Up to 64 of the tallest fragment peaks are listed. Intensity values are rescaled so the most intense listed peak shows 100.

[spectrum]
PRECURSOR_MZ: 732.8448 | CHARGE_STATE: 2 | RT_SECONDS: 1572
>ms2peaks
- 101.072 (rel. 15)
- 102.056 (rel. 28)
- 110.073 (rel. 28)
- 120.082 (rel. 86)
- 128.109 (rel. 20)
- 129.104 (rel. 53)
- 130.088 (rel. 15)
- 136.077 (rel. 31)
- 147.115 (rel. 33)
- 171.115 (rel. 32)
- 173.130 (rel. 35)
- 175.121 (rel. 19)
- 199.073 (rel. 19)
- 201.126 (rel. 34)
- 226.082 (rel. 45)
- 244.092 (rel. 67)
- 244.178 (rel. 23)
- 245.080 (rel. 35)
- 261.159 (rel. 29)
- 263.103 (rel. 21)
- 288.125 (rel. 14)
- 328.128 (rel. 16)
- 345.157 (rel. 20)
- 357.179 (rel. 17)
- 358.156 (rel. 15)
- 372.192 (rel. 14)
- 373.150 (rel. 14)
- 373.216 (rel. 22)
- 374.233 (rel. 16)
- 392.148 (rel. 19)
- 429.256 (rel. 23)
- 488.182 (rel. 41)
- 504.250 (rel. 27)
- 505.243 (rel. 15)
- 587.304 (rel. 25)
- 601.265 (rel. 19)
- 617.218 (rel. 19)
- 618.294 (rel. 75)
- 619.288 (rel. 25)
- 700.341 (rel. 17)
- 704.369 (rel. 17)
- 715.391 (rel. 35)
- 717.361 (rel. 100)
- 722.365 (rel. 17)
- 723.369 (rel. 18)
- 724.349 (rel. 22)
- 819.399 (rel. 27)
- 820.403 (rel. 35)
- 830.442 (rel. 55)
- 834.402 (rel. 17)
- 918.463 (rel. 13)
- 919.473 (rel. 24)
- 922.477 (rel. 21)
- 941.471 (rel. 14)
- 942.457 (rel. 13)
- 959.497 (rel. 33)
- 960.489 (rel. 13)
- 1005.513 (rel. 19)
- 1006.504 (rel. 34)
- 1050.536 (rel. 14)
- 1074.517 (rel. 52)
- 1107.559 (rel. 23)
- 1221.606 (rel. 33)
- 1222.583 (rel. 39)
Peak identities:
y1: 147.115
y2: 261.159
y4: 504.250
y5: 618.294
y6: 717.361
y7: 830.442
y8: 959.497
y9: 1074.517
y10: 1221.606
b2: 244.092
y1-H2O: 129.104
y1-NH3: 130.088
y3-H2O: 372.192
y5-NH3: 601.265
y6-NH3: 700.341
y8-H2O: 941.471
y8-NH3: 942.457
b2-H2O: 226.082
b3-H2O: 373.150
b4-H2O: 488.182
b5-H2O: 617.218
a1: 102.056
int(DE): 245.080
int(FDE): 392.148
immonium F: 120.082
Leading candidate: ENFDEIVNNENK
Match confidence: 0.99
Other candidates: -
Formula: C61H93N17O25; Calculated monoisotopic mass: 1463.6529 Da; Mass error: +15.1 ppm; Matched intensity: 52%; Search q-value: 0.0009; Protein's organism: Homo sapiens; Order not shown by the fragments: E1-N2, N9-E10

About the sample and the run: The sample was prepared from Homo sapiens. Digestion of the proteins employed trypsin. Peptides were fragmented with HCD and the spectra were recorded on Q Exactive.